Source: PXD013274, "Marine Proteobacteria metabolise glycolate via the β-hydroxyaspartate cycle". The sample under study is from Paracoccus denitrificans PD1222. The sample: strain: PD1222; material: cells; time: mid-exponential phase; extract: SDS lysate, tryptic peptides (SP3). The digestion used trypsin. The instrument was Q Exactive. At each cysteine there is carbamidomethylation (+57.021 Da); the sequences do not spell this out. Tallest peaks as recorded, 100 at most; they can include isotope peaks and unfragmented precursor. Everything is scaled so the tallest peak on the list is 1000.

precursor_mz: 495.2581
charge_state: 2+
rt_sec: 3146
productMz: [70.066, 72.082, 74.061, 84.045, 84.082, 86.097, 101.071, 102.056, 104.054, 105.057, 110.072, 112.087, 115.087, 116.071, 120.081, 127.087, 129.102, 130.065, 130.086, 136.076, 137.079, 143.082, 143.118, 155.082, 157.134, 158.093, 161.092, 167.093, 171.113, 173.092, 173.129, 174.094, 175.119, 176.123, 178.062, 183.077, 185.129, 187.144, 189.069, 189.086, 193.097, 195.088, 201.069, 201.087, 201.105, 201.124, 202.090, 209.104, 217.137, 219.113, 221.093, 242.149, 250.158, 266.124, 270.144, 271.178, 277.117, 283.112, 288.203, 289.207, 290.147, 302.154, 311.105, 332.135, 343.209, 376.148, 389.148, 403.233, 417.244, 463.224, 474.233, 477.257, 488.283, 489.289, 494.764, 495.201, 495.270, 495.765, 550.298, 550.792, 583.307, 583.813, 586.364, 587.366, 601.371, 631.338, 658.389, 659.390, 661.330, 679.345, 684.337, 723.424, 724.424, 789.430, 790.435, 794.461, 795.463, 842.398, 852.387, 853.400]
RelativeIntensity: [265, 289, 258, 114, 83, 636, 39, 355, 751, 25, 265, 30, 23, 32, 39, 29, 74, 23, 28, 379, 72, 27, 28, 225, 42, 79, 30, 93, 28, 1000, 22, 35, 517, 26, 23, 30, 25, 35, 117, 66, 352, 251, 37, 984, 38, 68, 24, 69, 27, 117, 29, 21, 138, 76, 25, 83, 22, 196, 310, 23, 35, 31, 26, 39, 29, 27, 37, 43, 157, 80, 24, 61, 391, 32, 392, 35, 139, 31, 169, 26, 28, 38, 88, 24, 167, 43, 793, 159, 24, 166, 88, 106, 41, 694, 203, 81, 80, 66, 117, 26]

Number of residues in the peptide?
9 residues.

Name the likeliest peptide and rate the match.
AEMGLAELR
Confidence in the match: 99%

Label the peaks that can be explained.
173.092 a2, 201.087 b2, 658.389 y6, 104.054 immonium M, 789.430 y7, 86.097 immonium L/I, 175.119 y1, 488.283 y4, 102.056 immonium E, 288.203 y2, 790.435 y7 iso1, 601.371 y5, 659.390 y6 iso1, 417.244 y3, 189.069 int(MG), 84.045 immonium E-H2O, 271.178 y2-NH3, 158.093 y1-NH3, 157.134 int(LA-CO), 389.148 b4, 174.094 a2 iso1, 489.289 y4 iso1, 302.154 int(MGL), 112.087 immonium R-NH3, 183.077 b2-H2O, 171.113 int(GL), 143.118 int(GL-CO), 176.123 y1 iso1, 105.057 immonium M iso1, 185.129 int(LA), 202.090 b2 iso1, 289.207 y2 iso1, 242.149 int(GLA)

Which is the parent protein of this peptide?
Peptidoglycan-binding domain 1 protein (Pden_0537, A1AZF5), residues 254 to 262.

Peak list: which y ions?
y1, y2, y3, y4, y5, y6 and y7.

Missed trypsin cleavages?
None were missed.

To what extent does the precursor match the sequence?
The mass error is +0.5 ppm, as the calculated m/z is 495.2579.